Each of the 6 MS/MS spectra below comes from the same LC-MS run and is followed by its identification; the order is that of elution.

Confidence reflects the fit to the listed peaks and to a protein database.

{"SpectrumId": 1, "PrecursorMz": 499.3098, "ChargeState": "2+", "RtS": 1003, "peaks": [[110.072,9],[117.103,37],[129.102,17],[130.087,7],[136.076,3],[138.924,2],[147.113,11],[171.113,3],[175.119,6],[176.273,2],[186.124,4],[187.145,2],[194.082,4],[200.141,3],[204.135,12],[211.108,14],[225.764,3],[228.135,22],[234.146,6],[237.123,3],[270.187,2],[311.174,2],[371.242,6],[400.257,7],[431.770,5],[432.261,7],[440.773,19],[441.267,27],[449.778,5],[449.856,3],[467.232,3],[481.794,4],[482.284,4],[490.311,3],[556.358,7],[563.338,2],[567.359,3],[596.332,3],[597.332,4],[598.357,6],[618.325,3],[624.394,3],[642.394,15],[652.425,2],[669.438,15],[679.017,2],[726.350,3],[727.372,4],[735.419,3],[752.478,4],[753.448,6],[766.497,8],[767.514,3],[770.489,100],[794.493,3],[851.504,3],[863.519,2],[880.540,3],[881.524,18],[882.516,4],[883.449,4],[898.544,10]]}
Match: VQTIRPVGK
Est. probability: 99%
Mods: none | Monoisotopic mass: 996.6080 Da
Identified fragments: 129.10 -> y1-H2O | 130.09 -> y1-NH3 | 147.11 -> y1 | 186.12 -> y2-H2O | 200.14 -> a2 | 204.14 -> y2 | 211.11 -> b2-NH3 | 228.14 -> b2 | 311.17 -> b3-H2O | 371.24 -> int TIR | 400.26 -> y4 | 440.77 -> y8-H2O++ | 441.27 -> y8-NH3++ | 449.78 -> y8++ | 490.31 -> prec-H2O++ | 556.36 -> y5 | 669.44 -> y6 | 752.48 -> y7-H2O | 766.50 -> a7 | 770.49 -> y7 | 794.49 -> b7 | 851.50 -> b8 | 880.54 -> y8-H2O | 881.52 -> y8-NH3 | 898.54 -> y8

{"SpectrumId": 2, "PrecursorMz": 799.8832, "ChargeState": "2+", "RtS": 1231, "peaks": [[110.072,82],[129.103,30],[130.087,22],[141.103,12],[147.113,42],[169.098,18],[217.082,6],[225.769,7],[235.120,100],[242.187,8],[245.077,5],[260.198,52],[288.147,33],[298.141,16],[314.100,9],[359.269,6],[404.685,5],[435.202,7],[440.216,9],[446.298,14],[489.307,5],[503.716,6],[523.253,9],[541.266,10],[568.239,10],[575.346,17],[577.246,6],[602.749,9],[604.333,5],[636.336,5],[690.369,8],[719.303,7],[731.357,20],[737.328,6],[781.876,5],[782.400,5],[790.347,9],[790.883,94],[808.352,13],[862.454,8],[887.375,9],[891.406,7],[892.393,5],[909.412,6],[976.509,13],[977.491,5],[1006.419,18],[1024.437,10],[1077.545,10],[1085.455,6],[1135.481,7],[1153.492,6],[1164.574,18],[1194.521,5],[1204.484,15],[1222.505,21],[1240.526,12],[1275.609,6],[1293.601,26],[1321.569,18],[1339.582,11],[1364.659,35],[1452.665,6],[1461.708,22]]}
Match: HPAESTNATDESVLK
Est. probability: 99%
Mods: none | Monoisotopic mass: 1597.7584 Da
Identified fragments: 110.07 -> Imm-H | 129.10 -> y1-H2O | 130.09 -> y1-NH3 | 141.10 -> int PA-CO | 147.11 -> y1 | 169.10 -> int PA | 217.08 -> int ES | 235.12 -> b2 | 242.19 -> y2-H2O | 245.08 -> int DE | 260.20 -> y2 | 288.15 -> b3-H2O | 298.14 -> int PAE | 359.27 -> y3 | 404.69 -> b8++ | 435.20 -> b4 | 446.30 -> y4 | 503.72 -> b10-H2O++ | 568.24 -> b11-H2O++ | 575.35 -> y5 | 577.25 -> b11++ | 690.37 -> y6 | 719.30 -> b7-H2O | 731.36 -> y14++ | 737.33 -> b7 | 790.35 -> b8-H2O | 790.88 -> prec-H2O++ | 808.35 -> b8 | 862.45 -> y8 | 891.41 -> b9-H2O | 892.39 -> b9-NH3 | 909.41 -> b9 | 976.51 -> y9 | 1006.42 -> b10-H2O | 1024.44 -> b10 | 1077.55 -> y10 | 1135.48 -> b11-H2O | 1153.49 -> b11 | 1164.57 -> y11 | 1222.51 -> b12-H2O | 1240.53 -> b12 | 1275.61 -> y12-H2O | 1293.60 -> y12 | 1321.57 -> b13-H2O | 1339.58 -> b13 | 1364.66 -> y13 | 1452.67 -> b14 | 1461.71 -> y14

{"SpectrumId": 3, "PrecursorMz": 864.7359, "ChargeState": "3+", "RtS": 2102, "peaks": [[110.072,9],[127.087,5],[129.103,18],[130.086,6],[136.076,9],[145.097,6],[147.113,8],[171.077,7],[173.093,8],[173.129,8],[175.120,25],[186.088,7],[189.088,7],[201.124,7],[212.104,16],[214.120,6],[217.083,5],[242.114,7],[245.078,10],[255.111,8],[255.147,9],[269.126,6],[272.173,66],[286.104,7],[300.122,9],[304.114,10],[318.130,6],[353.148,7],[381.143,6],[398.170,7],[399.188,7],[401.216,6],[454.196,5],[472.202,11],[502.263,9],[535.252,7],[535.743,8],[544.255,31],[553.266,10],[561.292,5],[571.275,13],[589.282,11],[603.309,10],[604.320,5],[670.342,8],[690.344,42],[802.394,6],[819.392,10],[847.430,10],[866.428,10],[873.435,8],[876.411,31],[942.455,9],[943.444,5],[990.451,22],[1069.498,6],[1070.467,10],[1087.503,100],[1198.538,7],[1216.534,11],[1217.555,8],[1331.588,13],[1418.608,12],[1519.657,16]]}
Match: ATSETVVNASITSDEPNGESTTEPR
Est. probability: 99%
Mods: none | Monoisotopic mass: 2591.1835 Da
Identified fragments: 145.10 -> a2 | 171.08 -> int TS-H2O | 173.09 -> b2 | 173.13 -> int TV-CO | 175.12 -> y1 | 186.09 -> int NA | 189.09 -> int TS | 201.12 -> int TV | 212.10 -> int PN | 214.12 -> int VN | 217.08 -> int SE | 242.11 -> b3-H2O | 245.08 -> int DE | 255.15 -> y2-NH3 | 269.13 -> int PNG | 272.17 -> y2 | 286.10 -> int TSD-H2O | 300.12 -> int TSE-H2O | 304.11 -> int TSD | 318.13 -> int TSE | 398.17 -> int EPNG | 401.22 -> y3 | 472.20 -> b5-H2O | 502.26 -> y4 | 535.25 -> y10-H2O++ | 535.74 -> y10-NH3++ | 544.26 -> y10++ | 561.29 -> a6 | 571.28 -> b6-H2O | 589.28 -> b6 | 603.31 -> y5 | 670.34 -> b7-H2O | 690.34 -> y6 | 802.39 -> b8 | 819.39 -> y7 | 873.44 -> b9 | 876.41 -> y8 | 942.46 -> b10-H2O | 943.44 -> b10-NH3 | 990.45 -> y9 | 1069.50 -> y10-H2O | 1087.50 -> y10 | 1198.54 -> y11-H2O | 1418.61 -> y13 | 1519.66 -> y14

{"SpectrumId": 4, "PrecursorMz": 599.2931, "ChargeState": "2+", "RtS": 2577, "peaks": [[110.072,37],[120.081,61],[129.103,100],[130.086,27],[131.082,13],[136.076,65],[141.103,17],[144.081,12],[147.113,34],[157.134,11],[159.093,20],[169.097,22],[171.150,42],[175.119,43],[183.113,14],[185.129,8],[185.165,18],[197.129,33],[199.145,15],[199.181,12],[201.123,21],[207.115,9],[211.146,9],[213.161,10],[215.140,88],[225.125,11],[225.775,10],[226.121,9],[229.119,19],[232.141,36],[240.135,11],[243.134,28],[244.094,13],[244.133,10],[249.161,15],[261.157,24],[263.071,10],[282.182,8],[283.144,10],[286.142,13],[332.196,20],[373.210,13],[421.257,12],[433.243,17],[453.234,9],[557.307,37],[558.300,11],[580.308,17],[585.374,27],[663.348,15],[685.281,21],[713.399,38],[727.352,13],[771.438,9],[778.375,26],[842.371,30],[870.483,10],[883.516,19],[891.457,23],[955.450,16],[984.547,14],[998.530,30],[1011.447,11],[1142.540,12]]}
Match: ELLDM[+15.9949]FTANK
Est. probability: 99%
Mods: oxidation on M5 | Monoisotopic mass: 1196.5747 Da
Identified fragments: 120.08 -> Imm-F | 129.10 -> y1-H2O | 130.09 -> y1-NH3 | 147.11 -> y1 | 215.14 -> a2 | 225.13 -> b2-H2O | 243.13 -> b2 | 244.13 -> y2-NH3 | 261.16 -> y2 | 332.20 -> y3 | 433.24 -> y4 | 453.23 -> b4-H2O | 580.31 -> y5 | 663.35 -> y6-CH4SO | 727.35 -> y6 | 778.38 -> y7-CH4SO | 842.37 -> y7 | 891.46 -> y8-CH4SO | 955.45 -> y8

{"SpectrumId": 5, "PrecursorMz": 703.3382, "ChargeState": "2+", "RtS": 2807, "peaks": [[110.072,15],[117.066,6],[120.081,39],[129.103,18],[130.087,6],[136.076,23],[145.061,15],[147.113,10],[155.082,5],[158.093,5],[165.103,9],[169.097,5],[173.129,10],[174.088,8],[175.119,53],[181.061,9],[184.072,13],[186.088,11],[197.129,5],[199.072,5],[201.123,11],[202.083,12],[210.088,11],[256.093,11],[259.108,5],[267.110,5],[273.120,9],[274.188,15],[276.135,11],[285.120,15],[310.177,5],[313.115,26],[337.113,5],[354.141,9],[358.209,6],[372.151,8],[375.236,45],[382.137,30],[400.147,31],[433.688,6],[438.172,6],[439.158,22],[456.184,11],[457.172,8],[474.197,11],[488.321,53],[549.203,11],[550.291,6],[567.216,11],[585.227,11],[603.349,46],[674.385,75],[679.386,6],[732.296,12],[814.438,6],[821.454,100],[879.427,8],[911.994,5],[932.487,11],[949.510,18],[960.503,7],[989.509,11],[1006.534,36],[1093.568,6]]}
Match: [-17.0265]-QSGGSGQFADITVR
Est. probability: 99%
Mods: cyclisation to pyroglutamate on the N-terminus | Monoisotopic mass: 1404.6634 Da
Identified fragments: 117.07 -> int SG-CO | 120.08 -> Imm-F | 145.06 -> int SG | 158.09 -> y1-NH3 | 173.13 -> int TV-CO | 175.12 -> y1 | 181.06 -> b2-H2O | 184.07 -> int SGG-H2O | 186.09 -> int GQ | 199.07 -> b2 | 201.12 -> int TV | 202.08 -> int SGG | 256.09 -> b3 | 273.12 -> int SGQ | 274.19 -> y2 | 276.14 -> int QF | 285.12 -> a4 | 313.12 -> b4 | 358.21 -> y3-NH3 | 372.15 -> a5 | 375.24 -> y3 | 382.14 -> b5-H2O | 400.15 -> b5 | 439.16 -> b6-H2O | 457.17 -> b6 | 488.32 -> y4 | 567.22 -> b7-H2O | 585.23 -> b7 | 603.35 -> y5 | 674.39 -> y6 | 732.30 -> b8 | 821.45 -> y7 | 932.49 -> y8-NH3 | 949.51 -> y8 | 989.51 -> y9-NH3 | 1006.53 -> y9 | 1093.57 -> y10

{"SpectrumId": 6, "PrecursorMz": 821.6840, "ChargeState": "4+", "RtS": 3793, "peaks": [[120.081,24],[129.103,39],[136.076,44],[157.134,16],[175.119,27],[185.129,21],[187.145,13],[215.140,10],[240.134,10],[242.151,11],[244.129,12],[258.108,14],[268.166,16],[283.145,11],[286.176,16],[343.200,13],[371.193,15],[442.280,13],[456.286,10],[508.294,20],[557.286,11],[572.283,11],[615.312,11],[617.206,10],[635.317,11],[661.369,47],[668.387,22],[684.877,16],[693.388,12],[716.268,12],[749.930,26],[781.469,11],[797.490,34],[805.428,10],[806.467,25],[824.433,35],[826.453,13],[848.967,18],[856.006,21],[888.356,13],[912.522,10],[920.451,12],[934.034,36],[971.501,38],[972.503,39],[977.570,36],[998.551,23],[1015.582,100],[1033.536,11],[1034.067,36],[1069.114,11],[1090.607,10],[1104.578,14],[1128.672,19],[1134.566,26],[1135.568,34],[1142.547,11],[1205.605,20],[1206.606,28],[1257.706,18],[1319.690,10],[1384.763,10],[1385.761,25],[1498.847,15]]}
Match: ADGDEEVTAAGSNISGVVLLQELPHLSHLGVR
Est. probability: 90%
Mods: none | Monoisotopic mass: 3282.6844 Da
Identified fragments: 175.12 -> y1 | 244.13 -> int TAA | 343.20 -> int VTAA | 371.19 -> int LQE | 508.29 -> y9++ | 617.21 -> b6 | 668.39 -> y6 | 684.88 -> y12-NH3++ | 693.39 -> y12++ | 716.27 -> b7 | 749.93 -> y13++ | 781.47 -> y7 | 806.47 -> y14++ | 856.01 -> y15++ | 888.36 -> b9 | 977.57 -> y18++ | 998.55 -> y9-NH3 | 1015.58 -> y9 | 1128.67 -> y10 | 1257.71 -> y11 | 1385.76 -> y12 | 1498.85 -> y13

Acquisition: Proteolytic enzyme: trypsin. Note that fragmentation was by HCD.